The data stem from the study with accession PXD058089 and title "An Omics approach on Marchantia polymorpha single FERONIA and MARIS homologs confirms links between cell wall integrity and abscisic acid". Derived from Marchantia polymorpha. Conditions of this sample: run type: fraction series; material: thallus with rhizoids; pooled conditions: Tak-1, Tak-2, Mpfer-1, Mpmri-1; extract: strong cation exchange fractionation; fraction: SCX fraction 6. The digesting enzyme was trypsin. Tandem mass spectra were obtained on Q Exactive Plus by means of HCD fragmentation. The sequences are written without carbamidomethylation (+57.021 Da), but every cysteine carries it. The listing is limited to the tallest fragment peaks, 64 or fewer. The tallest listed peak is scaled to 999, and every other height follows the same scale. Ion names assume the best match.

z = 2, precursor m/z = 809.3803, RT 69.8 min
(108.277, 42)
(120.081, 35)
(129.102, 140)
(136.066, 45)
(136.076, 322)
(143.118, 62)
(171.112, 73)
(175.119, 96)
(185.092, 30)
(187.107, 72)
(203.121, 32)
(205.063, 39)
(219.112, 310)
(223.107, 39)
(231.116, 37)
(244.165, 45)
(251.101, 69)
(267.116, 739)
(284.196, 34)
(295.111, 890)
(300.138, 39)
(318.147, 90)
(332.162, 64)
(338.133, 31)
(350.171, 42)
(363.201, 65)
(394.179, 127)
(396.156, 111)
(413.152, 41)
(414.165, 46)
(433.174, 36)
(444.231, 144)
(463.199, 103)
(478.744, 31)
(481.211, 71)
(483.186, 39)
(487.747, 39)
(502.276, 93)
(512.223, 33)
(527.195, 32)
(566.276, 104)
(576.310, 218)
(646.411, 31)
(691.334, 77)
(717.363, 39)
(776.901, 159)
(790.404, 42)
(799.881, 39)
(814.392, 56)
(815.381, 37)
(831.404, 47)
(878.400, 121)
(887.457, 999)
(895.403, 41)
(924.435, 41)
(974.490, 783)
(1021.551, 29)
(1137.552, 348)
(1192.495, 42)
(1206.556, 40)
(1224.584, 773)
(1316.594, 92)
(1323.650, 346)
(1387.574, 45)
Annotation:
  887.457 y8
  295.111 b2
  974.490 y9
  1224.584 y11
  267.116 a2
  1137.552 y10
  1323.650 y12
  136.076 imm Y
  576.310 y5
  444.231 y8++
  394.179 b3
  463.199 b4-H2O
  175.119 y1
  318.147 int. MVS
  691.334 y6
  187.107 int. VS
  481.211 b4
  251.101 int. SY
  363.201 y3
  332.162 int. VSY-H2O
  790.404 y7
  350.171 int. VSY
  223.107 int. SY-CO
  300.138 int. MVS-H2O
  487.747 y9++
  231.116 int. MV
  203.121 int. MV-CO
  338.133 int. SYS
  478.744 y9-H2O++
  185.092 int. SP
Proposed sequence: YMVSYSPVDNVTSR (near certain)
Modified residues: none
Chemical formula: C70H108N18O24S
Monoisotopic mass: 1616.7505 Da
Precursor error: -2.7 ppm
Backbone bonds with an ion: 10 of 13
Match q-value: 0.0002
Precursor neutral mass: 1616.746 Da
Order not fixed by the main ion series: Y1-M2, N10-V11, T12-S13